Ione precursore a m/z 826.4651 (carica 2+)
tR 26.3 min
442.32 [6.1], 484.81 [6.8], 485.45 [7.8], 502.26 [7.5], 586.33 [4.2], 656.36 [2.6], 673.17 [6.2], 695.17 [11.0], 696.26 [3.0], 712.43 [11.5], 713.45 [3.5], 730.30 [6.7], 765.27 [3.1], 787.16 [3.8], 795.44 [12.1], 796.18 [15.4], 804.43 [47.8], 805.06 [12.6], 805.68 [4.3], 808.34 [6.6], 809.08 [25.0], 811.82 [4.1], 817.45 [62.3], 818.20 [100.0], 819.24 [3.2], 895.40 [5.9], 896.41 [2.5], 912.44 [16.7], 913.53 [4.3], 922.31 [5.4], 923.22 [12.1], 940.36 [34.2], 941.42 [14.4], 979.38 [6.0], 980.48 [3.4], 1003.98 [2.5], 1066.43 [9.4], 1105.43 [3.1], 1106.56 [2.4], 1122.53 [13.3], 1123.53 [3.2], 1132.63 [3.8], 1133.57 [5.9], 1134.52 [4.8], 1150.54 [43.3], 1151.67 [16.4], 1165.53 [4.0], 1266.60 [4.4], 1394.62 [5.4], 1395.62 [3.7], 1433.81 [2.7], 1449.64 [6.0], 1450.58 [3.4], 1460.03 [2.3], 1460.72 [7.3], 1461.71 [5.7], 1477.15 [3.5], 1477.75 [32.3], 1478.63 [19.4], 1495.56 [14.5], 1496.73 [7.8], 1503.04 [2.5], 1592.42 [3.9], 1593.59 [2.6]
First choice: RTGATVSGPIPLPTER
Reliability: 99%
Not ruled out: none
Modified residues: none; Theoretical neutral mass: 1650.9053 Da; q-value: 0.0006; Source protein: Small ribosomal subunit protein uS10 (rpsJ, A0A2T5IPA1); Protein's organism: Trichococcus patagoniensis; Neutral mass: 1650.916 Da
Ion assignments:
442.32 [6.1] (none), 484.81 [6.8] (none), 485.45 [7.8] (none), 502.26 [7.5] (y4), 586.33 [4.2] (b6), 656.36 [2.6] (b7-NH3), 673.17 [6.2] (b7), 695.17 [11.0] (y6-NH3), 696.26 [3.0] (y6-NH3 M+1), 712.43 [11.5] (y6), 713.45 [3.5] (y6 M+1), 730.30 [6.7] (b8), 765.27 [3.1] (none), 787.16 [3.8] (none), 795.44 [12.1] (none), 796.18 [15.4] (none), 804.43 [47.8] (none), 805.06 [12.6] (none), 805.68 [4.3] (none), 808.34 [6.6] (y7-NH3), 809.08 [25.0] (none), 811.82 [4.1] (none), 817.45 [62.3] (p-H2O^2), 818.20 [100.0] (p-NH3^2), 819.24 [3.2] (none), 895.40 [5.9] (none), 896.41 [2.5] (none), 912.44 [16.7] (a10), 913.53 [4.3] (none), 922.31 [5.4] (none), 923.22 [12.1] (b10-NH3), 940.36 [34.2] (b10), 941.42 [14.4] (b10 M+1), 979.38 [6.0] (y9), 980.48 [3.4] (y9 M+1), 1003.98 [2.5] (none), 1066.43 [9.4] (y10), 1105.43 [3.1] (none), 1106.56 [2.4] (none), 1122.53 [13.3] (a12), 1123.53 [3.2] (none), 1132.63 [3.8] (b12-H2O), 1133.57 [5.9] (b12-NH3), 1134.52 [4.8] (b12-NH3 M+1), 1150.54 [43.3] (b12), 1151.67 [16.4] (b12 M+1), 1165.53 [4.0] (y11), 1266.60 [4.4] (y12), 1394.62 [5.4] (y14), 1395.62 [3.7] (y14 M+1), 1433.81 [2.7] (none), 1449.64 [6.0] (none), 1450.58 [3.4] (none), 1460.03 [2.3] (none), 1460.72 [7.3] (b15-NH3), 1461.71 [5.7] (b15-NH3 M+1), 1477.15 [3.5] (none), 1477.75 [32.3] (b15), 1478.63 [19.4] (b15 M+1), 1495.56 [14.5] (y15), 1496.73 [7.8] (y15 M+1), 1503.04 [2.5] (none), 1592.42 [3.9] (none), 1593.59 [2.6] (none)

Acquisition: Taxonomy: Trichococcus patagoniensis. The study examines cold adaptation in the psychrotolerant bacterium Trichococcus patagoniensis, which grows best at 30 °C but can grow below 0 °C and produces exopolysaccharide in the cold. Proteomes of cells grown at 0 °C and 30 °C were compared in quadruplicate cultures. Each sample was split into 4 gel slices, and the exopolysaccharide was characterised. The sample: strain: DSM 18806T; material: cells; treatment: growth at 0 °C; extract: French press lysate, in-gel tryptic digest; fraction: gel slice d. The peptides come from proteins digested with trypsin. Run on LTQ Orbitrap, fragmented with CID. The fragment scans are low resolution (about ±0.5 m/z).